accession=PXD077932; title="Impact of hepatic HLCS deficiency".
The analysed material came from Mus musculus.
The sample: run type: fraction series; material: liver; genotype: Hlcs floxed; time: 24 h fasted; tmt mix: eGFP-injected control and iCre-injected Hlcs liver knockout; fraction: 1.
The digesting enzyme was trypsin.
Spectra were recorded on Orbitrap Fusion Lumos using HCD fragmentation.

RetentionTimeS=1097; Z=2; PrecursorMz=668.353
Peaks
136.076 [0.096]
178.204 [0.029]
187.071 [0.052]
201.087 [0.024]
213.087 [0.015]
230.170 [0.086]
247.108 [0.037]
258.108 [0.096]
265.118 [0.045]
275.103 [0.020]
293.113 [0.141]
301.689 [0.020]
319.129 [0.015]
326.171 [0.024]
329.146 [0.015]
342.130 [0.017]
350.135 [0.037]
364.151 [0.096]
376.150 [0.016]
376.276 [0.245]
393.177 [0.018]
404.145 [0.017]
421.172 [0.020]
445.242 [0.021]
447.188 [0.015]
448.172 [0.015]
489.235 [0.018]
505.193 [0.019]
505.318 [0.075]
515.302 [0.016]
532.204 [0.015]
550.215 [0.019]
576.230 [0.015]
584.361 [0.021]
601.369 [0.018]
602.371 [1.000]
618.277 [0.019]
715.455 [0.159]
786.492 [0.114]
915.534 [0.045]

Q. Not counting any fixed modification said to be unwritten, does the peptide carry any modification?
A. The answer is yes: a TMT 6/10/11-plex tag on K10.

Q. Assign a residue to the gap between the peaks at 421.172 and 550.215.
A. Difference 129.043, in line with glutamate (E) (residue mass 129.043).

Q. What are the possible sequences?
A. AGEYEALPEK[TMT6plex] (99%)

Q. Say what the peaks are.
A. 376.276 y(1), 505.318 y(2), 602.371 y(3), 715.455 y(4), 786.492 y(5), 915.534 y(6), 258.108 b(3), 421.172 b(4), 550.215 b(5), 584.361 y(3)-18, 532.204 b(5)-18, 393.177 a(4), 187.071 int GE, 201.087 int EA, 265.118 int EY-28, 275.103 int EY-18, 293.113 int EY, 350.135 int GEY, 364.151 int YEA, 136.076 immonium Y, 230.170 cleaved tag

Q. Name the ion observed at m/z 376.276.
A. The ion y(1) gives the peak at m/z 376.276; it corresponds to the last residue (K), charge 1+.

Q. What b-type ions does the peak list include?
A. b3, b4 and b5.